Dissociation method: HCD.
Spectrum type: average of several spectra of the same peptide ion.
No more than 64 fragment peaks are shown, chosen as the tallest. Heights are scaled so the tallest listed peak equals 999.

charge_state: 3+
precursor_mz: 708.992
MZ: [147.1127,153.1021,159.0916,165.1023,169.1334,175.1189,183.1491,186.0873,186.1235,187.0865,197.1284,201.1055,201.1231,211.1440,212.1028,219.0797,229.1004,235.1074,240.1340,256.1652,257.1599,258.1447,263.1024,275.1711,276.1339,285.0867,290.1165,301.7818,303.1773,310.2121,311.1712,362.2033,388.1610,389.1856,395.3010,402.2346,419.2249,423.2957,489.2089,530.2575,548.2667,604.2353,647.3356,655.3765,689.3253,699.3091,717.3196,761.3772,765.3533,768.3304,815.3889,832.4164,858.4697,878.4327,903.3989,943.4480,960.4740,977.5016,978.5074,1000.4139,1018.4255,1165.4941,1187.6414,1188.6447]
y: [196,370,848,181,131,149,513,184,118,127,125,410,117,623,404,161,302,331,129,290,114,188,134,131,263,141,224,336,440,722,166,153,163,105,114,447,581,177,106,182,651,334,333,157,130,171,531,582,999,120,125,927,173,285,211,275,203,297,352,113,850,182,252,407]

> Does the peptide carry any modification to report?
Negative.

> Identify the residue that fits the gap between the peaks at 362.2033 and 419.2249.
For a gap of 57.0216, the match is glycine (G), with residue mass 57.0215.

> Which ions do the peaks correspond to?
147.1127 [y1] | 275.1711 [y2] | 362.2033 [y3] | 419.2249 [y4] | 548.2667 [y5] | 647.3356 [y6] | 761.3772 [y7] | 832.4164 [y8] | 960.4740 [y9] | 388.1610 [b3] | 489.2089 [b4] | 604.2353 [b5] | 717.3196 [b6] | 903.3989 [b7] | 1018.4255 [b8] | 1165.4941 [b9] | 257.1599 [y2-H2O] | 258.1447 [y2-NH3] | 530.2575 [y5-H2O] | 815.3889 [y8-NH3] | 943.4480 [y9-NH3] | 699.3091 [b6-H2O] | 1000.4139 [b8-H2O] | 689.3253 [a6] | 186.0873 [AN internal] | 235.1074 [DF-CO internal] | 263.1024 [DF internal] | 276.1339 [FQ internal] | 159.0916 [imm W]

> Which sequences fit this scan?
YSHTDLWDFQANVEGSQK (confidence 0.99)

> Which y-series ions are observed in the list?
y1, y2, y3, y4, y5, y6, y7, y8 and y9.

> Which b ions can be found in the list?
b3, b4, b5, b6, b7, b8 and b9.

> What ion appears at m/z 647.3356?
m/z 647.3356 corresponds to y6, i.e. the last 6 residues (VEGSQK), charge 1+.

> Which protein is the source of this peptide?
Iron uptake system component EfeO (efeO, P0AB24), residues 283 to 300.